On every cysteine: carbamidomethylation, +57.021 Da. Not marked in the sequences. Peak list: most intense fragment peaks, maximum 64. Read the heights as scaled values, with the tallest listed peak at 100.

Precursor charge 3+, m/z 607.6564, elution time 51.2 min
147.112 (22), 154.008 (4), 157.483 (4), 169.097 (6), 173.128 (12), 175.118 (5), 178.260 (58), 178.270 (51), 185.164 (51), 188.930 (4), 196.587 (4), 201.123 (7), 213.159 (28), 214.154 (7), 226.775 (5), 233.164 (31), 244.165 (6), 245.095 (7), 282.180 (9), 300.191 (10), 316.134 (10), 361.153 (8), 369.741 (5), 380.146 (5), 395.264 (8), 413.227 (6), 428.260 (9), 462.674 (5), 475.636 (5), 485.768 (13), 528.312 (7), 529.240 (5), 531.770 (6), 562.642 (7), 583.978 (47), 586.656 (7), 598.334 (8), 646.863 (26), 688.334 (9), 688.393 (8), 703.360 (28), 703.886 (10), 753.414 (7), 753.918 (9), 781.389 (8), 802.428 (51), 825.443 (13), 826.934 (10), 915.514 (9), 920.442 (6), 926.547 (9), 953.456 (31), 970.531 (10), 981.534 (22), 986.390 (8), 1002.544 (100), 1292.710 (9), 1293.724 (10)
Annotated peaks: 583.978 y16+++ | 646.863 y12++ | 147.112 y1 | 981.534 y9 | 825.443 y7 | 316.134 b3 | 826.934 y15++ | 703.886 y13++ | 1292.710 y12 | 753.918 y14++ isotope | 688.393 y6 | 781.389 b15++ | 598.334 y11++ | 753.414 y14++ | 169.097 b2 | 413.227 y7++ | 529.240 b5
Leading candidate: APM(ox)VNPTLGVHEADLLK [almost certain]
Modifications: oxidation on M3
Precursor error: -1.6 ppm
Intensity explained: 25%
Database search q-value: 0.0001
Order taken from the database: T7-L8, G9-V10, E12-L15

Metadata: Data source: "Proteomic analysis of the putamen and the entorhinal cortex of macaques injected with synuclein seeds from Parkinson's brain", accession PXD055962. Experimental condition: organism: Papio (baboon). The proteins were cleaved with trypsin. Spectra were recorded on Orbitrap Fusion Lumos using HCD fragmentation.